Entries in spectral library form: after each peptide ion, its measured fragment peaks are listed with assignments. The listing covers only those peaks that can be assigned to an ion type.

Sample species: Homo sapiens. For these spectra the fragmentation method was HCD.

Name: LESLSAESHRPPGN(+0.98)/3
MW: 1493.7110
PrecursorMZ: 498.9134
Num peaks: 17
173.128 2 int(SL-CO)
201.123 1 int(SL)
215.140 37 a(2)
243.135 31 b(2)
330.168 3 b(3)
385.172 6 y(4)
492.908 5 precursor-H2O³⁺
526.743 10 y(10)²⁺
541.275 2 y(5)
583.290 7 y(11)²⁺
617.798 2 y(12)-H2O²⁺
626.801 100 y(12)²⁺
682.316 12 y(13)-H2O²⁺
691.321 27 y(13)²⁺
765.359 2 y(7)
894.400 2 y(8)
1052.492 5 y(10)
Match confidence: 99%

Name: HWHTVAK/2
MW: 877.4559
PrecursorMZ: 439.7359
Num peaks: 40
110.072 100 H immonium
129.102 49 y(1)-H2O
130.086 36 y(1)-NH3
147.113 45 y(1)
159.092 9 W immonium
200.139 13 y(2)-H2O
201.124 7 y(2)-NH3
218.150 48 y(2)
221.103 4 int(HT-H2O)
239.114 16 int(HT)
272.624 12 b(4)-H2O²⁺
281.630 21 b(4)²⁺
296.151 39 a(2)
317.218 11 y(3)
320.171 5 int(HTV-H2O)
322.158 8 b(5)-H2O²⁺
324.146 66 b(2)
331.164 9 b(5)²⁺
338.181 10 int(HTV)
366.683 6 b(6)²⁺
407.185 9 int(WHT-H2O)
409.219 12 int(HTVA)
418.266 19 y(4)
425.192 11 int(WHT)
430.730 9 precursor-H2O²⁺
443.193 27 b(3)-H2O
461.203 10 b(3)
524.261 4 int(WHTV)
537.314 13 y(5)-H2O
544.242 19 b(4)-H2O
555.325 34 y(5)
562.253 11 b(4)
633.330 6 a(5)
643.310 13 b(5)-H2O
661.319 9 b(5)
704.364 4 a(6)
714.349 5 b(6)-H2O
723.392 6 y(6)-H2O
732.360 11 b(6)
741.404 37 y(6)
Match confidence: 99%

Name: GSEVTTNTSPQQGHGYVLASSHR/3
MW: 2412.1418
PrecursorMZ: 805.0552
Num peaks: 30
102.055 22 E immonium
127.050 35 b(2)-H2O
145.061 23 b(2)
175.119 30 y(1)
201.124 23 int(VT)
216.097 13 int(TN)
256.092 80 b(3)-H2O
274.103 71 b(3)
345.179 17 a(4)
373.173 18 b(4)
399.210 7 y(3)
474.221 9 b(5)
486.245 8 y(4)
557.278 24 y(5)
670.363 19 y(6)
760.368 8 y(14)-NH3²⁺
768.886 100 y(14)²⁺
812.401 49 y(15)²⁺
862.924 30 y(16)²⁺
911.437 17 y(17)-NH3²⁺
919.946 46 y(17)²⁺
961.464 6 y(18)-H2O²⁺
961.959 19 y(18)-NH3²⁺
970.471 54 y(18)²⁺
989.520 34 y(9)
1012.489 29 y(19)-NH3²⁺
1020.995 90 y(19)²⁺
1126.567 8 y(10)
1311.650 7 y(12)
1536.751 16 y(14)
Match confidence: 99%

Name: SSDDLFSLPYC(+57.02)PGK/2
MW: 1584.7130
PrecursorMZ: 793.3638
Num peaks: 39
120.081 5 F immonium
129.102 11 y(1)-H2O
130.087 5 y(1)-NH3
136.076 6 Y immonium
147.077 12 a(2)
147.113 11 y(1)
157.061 9 b(2)-H2O
175.072 22 b(2)
201.124 8 int(SL)
203.066 5 int(SD)
204.135 14 y(2)
229.118 9 int(DL)
231.061 5 int(DD)
233.129 10 int(PY-CO)
261.124 19 int(PY)
272.088 15 b(3)-H2O
283.177 6 y(3)-H2O
290.099 12 b(3)
300.083 5 int(SDD-H2O)
301.187 94 y(3)
315.112 5 int(C(+57.02)PG)
318.094 20 int(SDD)
344.146 9 int(DDL)
387.115 14 b(4)-H2O
405.126 43 b(4)
421.155 69 int(PYC(+57.02))
431.177 5 int(SDDL)
443.207 9 y(4)-H2O
444.189 8 y(4)-NH3
461.218 48 y(4)
490.215 19 a(5)
500.199 11 b(5)-H2O
518.210 12 b(5)
534.239 5 int(LPYC(+57.02))
624.280 5 y(5)
721.335 100 y(6)
834.422 13 y(7)
921.450 24 y(8)
1068.520 19 y(9)
Match confidence: 99%

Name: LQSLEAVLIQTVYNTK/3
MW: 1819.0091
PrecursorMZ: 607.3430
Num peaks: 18
129.102 43 y(1)-H2O
136.075 52 Y immonium
147.113 27 y(1)
242.150 48 b(2)
248.160 22 y(2)
362.205 34 y(3)
401.203 24 int(SLEA)
418.218 31 y(7)-H2O²⁺
525.266 74 y(4)
624.337 59 y(5)
642.345 25 b(6)
723.404 24 b(7)-H2O
725.380 100 y(6)
741.417 46 b(7)
835.430 33 y(7)-H2O
836.411 65 y(7)-NH3
853.440 85 y(7)
966.526 31 y(8)
Match confidence: 99%